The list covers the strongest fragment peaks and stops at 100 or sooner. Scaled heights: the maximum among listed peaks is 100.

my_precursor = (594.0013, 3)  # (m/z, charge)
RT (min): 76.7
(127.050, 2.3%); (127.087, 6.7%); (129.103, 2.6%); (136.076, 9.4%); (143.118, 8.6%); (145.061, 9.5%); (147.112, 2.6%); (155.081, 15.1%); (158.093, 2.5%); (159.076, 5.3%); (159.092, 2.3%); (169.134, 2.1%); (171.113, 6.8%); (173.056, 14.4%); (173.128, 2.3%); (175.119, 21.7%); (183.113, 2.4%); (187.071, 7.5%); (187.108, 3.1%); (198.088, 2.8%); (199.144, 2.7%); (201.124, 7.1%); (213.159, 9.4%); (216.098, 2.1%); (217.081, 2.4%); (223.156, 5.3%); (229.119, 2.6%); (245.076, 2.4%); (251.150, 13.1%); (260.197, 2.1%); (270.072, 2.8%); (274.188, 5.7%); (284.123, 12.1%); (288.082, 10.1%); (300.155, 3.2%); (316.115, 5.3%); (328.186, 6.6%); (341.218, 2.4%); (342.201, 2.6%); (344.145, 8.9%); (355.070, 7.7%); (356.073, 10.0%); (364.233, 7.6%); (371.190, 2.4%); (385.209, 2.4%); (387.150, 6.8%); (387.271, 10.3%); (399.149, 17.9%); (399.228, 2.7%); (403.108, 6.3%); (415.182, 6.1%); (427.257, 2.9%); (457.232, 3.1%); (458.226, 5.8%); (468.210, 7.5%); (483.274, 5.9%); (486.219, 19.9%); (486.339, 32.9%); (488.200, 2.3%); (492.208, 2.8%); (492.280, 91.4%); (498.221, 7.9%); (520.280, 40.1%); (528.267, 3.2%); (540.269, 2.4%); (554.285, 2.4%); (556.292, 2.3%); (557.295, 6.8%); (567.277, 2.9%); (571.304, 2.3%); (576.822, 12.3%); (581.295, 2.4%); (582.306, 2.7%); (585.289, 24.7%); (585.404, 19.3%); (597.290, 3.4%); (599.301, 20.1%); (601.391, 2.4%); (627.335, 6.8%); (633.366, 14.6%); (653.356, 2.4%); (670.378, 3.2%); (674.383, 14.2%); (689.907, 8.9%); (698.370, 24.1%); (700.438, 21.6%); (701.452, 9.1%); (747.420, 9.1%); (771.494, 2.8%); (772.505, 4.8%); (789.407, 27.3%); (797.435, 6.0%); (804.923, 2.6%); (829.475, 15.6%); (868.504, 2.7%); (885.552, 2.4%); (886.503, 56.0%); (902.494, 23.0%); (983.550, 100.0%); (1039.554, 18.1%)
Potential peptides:
1. VAAEDVLVPGEDVVIVR - confident
Chemical formula: C79H134N20O26
Error: +2.4 ppm
Explained intensity: 62%
Protein: DNA-directed RNA polymerase subunit beta' (rpoC, A1B017)
Protein positions: 840-856
Taxon: Paracoccus denitrificans
Precursor neutral mass: 1778.982 Da
Order not fixed by the main ion series: V1-A2, A3-E4
Explained peaks: 175.12 [y1]; 274.19 [y2]; 387.27 [y3]; 486.34 [y4]; 585.40 [y5]; 700.44 [y6]; 829.48 [y7]; 886.50 [y8]; 983.55 [y9]; 492.28 [y9^2]; 171.11 [b2]; 371.19 [b4]; 486.22 [b5]; 585.29 [b6]; 698.37 [b7]; 797.44 [b8]; 158.09 [y1-17]; 342.20 [y6-17^2]; 483.27 [y9-18^2]; 468.21 [b5-18]; 567.28 [b6-18]; 143.12 [a2]; 458.23 [a5]; 557.30 [a6]; 670.38 [a7]; 127.09 [int(PG-28)]; 155.08 [int(PG)]; 159.08 [int(GE-28)]; 187.07 [int(GE)]; 199.14 [int(VV)]; 213.16 [int(VL)]; 217.08 [int(ED-28)]; 245.08 [int(ED)]; 284.12 [int(PGE)]; 316.12 [int(AED)]; 328.19 [int(DVL)]; 344.15 [int(EDV)]; 387.15 [int(AAED)]; 399.15 [int(PGED)]; 415.18 [int(AEDV)]; 427.26 [int(DVLV)]; 457.23 [int(EDVL)]; 498.22 [int(PGEDV)]; 597.29 [int(PGEDVV)]

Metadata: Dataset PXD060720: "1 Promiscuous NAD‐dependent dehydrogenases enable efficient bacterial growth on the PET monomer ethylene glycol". The material is from Paracoccus denitrificans SD1. Digestion: trypsin. Acquisition details: instrument Orbitrap Exploris 480, fragmentation HCD.